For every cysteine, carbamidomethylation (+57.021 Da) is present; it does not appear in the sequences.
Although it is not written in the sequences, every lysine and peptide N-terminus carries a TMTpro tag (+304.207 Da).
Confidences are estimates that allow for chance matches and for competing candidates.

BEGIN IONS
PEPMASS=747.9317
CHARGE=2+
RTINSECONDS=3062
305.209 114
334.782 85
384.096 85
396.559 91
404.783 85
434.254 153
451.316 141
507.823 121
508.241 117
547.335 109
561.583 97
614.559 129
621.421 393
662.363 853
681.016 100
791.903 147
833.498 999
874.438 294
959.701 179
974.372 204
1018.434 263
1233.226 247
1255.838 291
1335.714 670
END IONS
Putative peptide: ELDPDGLK
Chance of being right: 95%
Precursor error: -6.6 ppm
Bond coverage: 5 of 7
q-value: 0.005
Protein: Protein OS-9 (OS9, Q13438)
Organism: Homo sapiens
Measured neutral mass: 1493.849 Da
Fragment matches: y1 (451.316), y3 (621.421), y5 (833.498), b1 (434.254), b2 (547.335), b3 (662.363), b5 (874.438), intact tag (305.209)

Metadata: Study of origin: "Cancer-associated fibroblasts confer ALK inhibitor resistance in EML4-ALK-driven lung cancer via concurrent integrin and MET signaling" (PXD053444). Source organism: Homo sapiens. The study asks how cancer-associated fibroblasts make EML4-ALK-driven non-small cell lung cancer cells resistant to ALK kinase inhibitors. Cell-type-specific labelling with amino acid precursors (CTAP) was combined with TMTpro 16-plex expression proteomics to compare cancer cells in monoculture and in coculture with fibroblasts, treated with vehicle (DMSO) or an ALK inhibitor, with 4 replicates each. All runs here are high-pH fractions of one multiplexed pool. Sample conditions: run type: fraction series; extract: whole proteome (no phospho-enrichment); tmt channels: vehicle (DMSO) or ALK inhibitor (AL1), monoculture or coculture with fibroblasts, 4 replicates each; fraction: 10. Proteins were subjected to digestion with trypsin. Instrument of acquisition: Q Exactive.